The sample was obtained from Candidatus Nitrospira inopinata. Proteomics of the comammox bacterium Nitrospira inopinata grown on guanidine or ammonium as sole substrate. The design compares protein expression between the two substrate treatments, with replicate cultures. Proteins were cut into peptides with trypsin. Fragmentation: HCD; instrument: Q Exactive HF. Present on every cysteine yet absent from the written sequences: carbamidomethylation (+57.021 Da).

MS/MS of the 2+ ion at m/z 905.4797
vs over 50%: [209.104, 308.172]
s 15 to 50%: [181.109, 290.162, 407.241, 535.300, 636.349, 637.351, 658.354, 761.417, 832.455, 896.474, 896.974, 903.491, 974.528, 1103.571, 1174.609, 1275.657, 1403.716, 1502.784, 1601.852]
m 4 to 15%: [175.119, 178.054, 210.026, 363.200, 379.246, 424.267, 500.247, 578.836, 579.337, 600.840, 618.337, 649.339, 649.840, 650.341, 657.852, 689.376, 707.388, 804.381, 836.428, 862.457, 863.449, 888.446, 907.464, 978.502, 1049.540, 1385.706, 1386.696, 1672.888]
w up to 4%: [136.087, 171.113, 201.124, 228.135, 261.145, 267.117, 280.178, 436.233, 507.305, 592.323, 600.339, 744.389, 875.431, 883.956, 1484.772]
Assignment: HAVVQTAEAAAPTSLSTR - near certain
Monoisotopic mass: 1808.9381 Da; Mass error: +3.7 ppm; Explained intensity: 81%; Bonds covered: 13 of 17; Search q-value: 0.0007; Observed mass: 1808.945 Da; Residues the ladder does not order: P12-L15, S16-T17
Labelled peaks: AV internal = 171.113, y1 = 175.119, a2 = 181.109, SL internal = 201.124, b2 = 209.104, VQ internal = 228.135, a3 = 280.178, b3-H2O = 290.162, b3 = 308.172, y3 = 363.200, a4 = 379.246, b4 = 407.241, a5 = 507.305, b5 = 535.300, b6-H2O = 618.337, b6 = 636.349, b7-H2O = 689.376, b7 = 707.388, y7-NH3 = 744.389, y7 = 761.417, y8 = 832.455, b8 = 836.428, parent-H2O(2+) = 896.474, parent-H2O(2+) iso1 = 896.974, y9 = 903.491, b9 = 907.464, y10 = 974.528, b10 = 978.502, b11 = 1049.540, y11 = 1103.571, y12 = 1174.609, y13 = 1275.657, y14-H2O = 1385.706, y14-NH3 = 1386.696, y14 = 1403.716, y15-H2O = 1484.772, y15 = 1502.784, y16 = 1601.852, y17 = 1672.888